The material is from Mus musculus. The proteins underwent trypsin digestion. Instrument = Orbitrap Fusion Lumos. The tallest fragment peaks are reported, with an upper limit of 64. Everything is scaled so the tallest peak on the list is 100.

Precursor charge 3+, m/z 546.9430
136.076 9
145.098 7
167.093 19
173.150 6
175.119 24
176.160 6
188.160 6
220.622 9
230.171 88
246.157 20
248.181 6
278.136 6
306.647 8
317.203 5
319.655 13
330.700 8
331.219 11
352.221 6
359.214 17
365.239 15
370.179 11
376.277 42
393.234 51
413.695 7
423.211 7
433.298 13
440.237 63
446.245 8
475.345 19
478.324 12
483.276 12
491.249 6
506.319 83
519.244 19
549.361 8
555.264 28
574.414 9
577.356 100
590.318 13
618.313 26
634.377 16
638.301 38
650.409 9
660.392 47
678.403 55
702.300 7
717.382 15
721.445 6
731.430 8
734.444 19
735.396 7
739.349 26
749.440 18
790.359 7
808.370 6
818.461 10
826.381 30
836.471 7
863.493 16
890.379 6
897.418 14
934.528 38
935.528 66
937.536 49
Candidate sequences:
1) [TMT6plex]-YLATASTM[Oxidation]DH[Carbamidomethyl]AR (90%)
PTMs: a TMT 6/10/11-plex tag on the N-terminus, oxidation on M8 and carbamidomethylation on H10; Formula: C66[13C]4H112N19[15N]O23S; Calculated mass: 1637.8034 Da; Share of listed intensity explained: 60%; Backbone bonds with an ion: 11 of 11; Protein: Myelin basic protein (Mbp, P04370); Species: Mus musculus; Observed mass: 1637.807 Da; Order taken from the database: none
Peak annotations: immonium Y at 136.076, y1 at 175.119, y3²⁺ at 220.622, tag ion at 230.171, y2 at 246.157, y4²⁺ at 278.136, a1 at 365.239, b1 at 393.234, y3-NH3 at 423.211, y3 at 440.237, a2 at 478.324, b2 at 506.319, a3 at 549.361, y4 at 555.264, b3 at 577.356, y5-CH4SO at 638.301, a4 at 650.409, b4-H2O at 660.392, b4 at 678.403, y5 at 702.300, a5 at 721.445, b5-H2O at 731.430, y6-CH4SO at 739.349, b5 at 749.440, b6-H2O at 818.461, y7-CH4SO at 826.381, b6 at 836.471, y7 at 890.379, y8-CH4SO at 897.418